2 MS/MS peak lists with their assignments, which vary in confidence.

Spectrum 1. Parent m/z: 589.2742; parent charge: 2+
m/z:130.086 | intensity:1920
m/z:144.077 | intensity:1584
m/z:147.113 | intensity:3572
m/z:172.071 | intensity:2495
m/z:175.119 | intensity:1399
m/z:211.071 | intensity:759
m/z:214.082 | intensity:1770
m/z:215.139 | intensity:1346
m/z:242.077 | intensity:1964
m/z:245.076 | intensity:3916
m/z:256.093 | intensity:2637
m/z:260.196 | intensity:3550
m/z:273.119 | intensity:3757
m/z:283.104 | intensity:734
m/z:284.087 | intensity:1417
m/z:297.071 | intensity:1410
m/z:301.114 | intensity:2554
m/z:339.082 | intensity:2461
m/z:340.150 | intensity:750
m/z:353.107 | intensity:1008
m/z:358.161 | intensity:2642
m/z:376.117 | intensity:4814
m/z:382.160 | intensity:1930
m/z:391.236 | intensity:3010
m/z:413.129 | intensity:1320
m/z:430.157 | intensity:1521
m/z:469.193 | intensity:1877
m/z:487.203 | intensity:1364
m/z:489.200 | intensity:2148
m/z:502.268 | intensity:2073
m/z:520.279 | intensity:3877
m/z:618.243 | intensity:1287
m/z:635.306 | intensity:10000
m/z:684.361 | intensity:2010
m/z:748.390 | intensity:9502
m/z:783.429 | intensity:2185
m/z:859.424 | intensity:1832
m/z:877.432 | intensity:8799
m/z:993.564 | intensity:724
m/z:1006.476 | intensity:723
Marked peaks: {"635.31": "y5", "748.39": "y6", "877.43": "y7", "376.12": "internal DEM", "245.08": "internal DE", "520.28": "y4", "273.12": "a2", "147.11": "y1", "260.20": "y2", "391.24": "y3", "358.16": "internal EID", "301.11": "b2", "172.07": "b1", "489.20": "internal IDEM", "502.27": "y4-H2O", "130.09": "y1-NH3", "859.42": "y7-H2O", "144.08": "a1", "430.16": "b3", "284.09": "b2-NH3", "487.20": "internal EEID", "413.13": "b3-NH3", "340.15": "internal EID-H2O", "283.10": "b2-H2O", "1006.48": "y8"}
Proposed sequence: [+57.0215]-NEEIDEMIK (0.80)

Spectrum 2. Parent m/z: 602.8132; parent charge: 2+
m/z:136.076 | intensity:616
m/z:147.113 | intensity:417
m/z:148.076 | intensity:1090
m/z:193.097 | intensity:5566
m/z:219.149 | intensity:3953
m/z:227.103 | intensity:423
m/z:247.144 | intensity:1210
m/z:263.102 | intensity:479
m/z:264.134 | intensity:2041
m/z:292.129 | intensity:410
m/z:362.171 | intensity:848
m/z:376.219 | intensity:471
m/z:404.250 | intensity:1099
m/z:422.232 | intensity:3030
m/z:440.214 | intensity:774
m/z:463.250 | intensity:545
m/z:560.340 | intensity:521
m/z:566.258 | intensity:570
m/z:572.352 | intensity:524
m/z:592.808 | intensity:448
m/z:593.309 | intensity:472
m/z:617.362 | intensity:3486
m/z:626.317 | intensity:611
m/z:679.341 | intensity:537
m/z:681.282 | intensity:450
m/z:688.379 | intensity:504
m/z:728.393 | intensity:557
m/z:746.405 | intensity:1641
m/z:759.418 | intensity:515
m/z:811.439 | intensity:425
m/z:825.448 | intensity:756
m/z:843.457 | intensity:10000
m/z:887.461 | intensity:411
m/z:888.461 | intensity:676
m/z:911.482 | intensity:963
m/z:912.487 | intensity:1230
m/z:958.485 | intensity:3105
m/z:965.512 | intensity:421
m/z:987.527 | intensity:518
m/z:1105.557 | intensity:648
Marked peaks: {"843.46": "y8", "219.15": "a2", "617.36": "y6", "958.49": "y9", "422.23": "y8²⁺", "746.41": "y7", "247.14": "b2", "404.25": "y4", "362.17": "b3", "440.21": "internal PEGK[+27.9949]", "825.45": "y8-H2O", "1105.56": "y10", "728.39": "y7-H2O", "560.34": "y5", "263.10": "internal FD", "227.10": "internal PE", "147.11": "y1"}
Proposed sequence: VFDPEGK[+27.9949]GSLK (0.90)
Explained intensity: 62%; Bond coverage: 8 of 10

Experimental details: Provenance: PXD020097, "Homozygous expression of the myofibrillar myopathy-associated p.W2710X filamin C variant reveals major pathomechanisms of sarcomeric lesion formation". This one is from Mus musculus. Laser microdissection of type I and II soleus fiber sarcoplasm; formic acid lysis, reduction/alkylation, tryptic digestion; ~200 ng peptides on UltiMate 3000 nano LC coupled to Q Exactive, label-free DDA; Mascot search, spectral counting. The protease here was trypsin. Run on Q Exactive.